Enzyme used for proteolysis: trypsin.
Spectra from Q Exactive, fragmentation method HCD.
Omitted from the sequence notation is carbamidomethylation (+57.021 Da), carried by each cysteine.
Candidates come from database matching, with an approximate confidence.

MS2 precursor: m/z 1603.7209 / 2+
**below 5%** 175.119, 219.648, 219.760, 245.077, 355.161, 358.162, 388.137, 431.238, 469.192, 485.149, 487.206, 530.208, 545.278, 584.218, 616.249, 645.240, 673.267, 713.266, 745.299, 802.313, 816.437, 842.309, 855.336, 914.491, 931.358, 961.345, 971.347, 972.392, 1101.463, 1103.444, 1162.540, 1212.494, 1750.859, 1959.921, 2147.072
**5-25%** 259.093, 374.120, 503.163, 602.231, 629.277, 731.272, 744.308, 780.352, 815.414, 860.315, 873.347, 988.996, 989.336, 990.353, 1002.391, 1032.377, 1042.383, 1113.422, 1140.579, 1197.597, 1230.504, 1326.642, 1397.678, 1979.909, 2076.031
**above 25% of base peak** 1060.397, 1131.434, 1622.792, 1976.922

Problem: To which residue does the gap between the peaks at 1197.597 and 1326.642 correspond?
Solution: The residue matching the gap of 129.045 is glutamate (E), residue mass 129.043.

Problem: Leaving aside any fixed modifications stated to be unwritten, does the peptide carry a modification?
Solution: Nope.

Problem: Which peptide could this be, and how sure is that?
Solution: {"DEEEVEEEAAVPEQPQAEGPEVGGGVNGAQR": "confident, 99%"}

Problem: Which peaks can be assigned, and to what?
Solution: 1131.434 b10, 1060.397 b9, 1622.792 y17, 1197.597 y13, 815.414 y9, 1230.504 b11, 602.231 b5, 503.163 b4, 860.315 b7, 731.272 b6, 1113.422 b10-H2O, 1042.383 b9-H2O, 1326.642 y14, 1397.678 y15, 2076.031 y21, 1140.579 y12, 259.093 internal EE, 374.120 b3, 545.278 y5, 1959.921 y20-NH3, 431.238 y4, 1212.494 b11-H2O, 358.162 internal EEV, 388.137 internal EEE, 971.347 b8-H2O, 1750.859 y18, 487.206 internal EEEV, 175.119 y1, 355.161 internal PEQ, 584.218 b5-H2O, 713.266 b6-H2O, 842.309 b7-H2O, 1103.444 a10, 485.149 b4-H2O, 245.077 b2

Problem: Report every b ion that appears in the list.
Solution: b2, b3, b4, b5, b6, b7, b9, b10 and b11.

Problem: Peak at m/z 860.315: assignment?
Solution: m/z 860.315, ion b7, the first 7 residues (DEEEVEE), charge 1+.

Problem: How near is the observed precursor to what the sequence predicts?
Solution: The error is -0.3 ppm relative to the theoretical m/z of 1603.7214.

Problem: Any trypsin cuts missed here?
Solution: None were missed.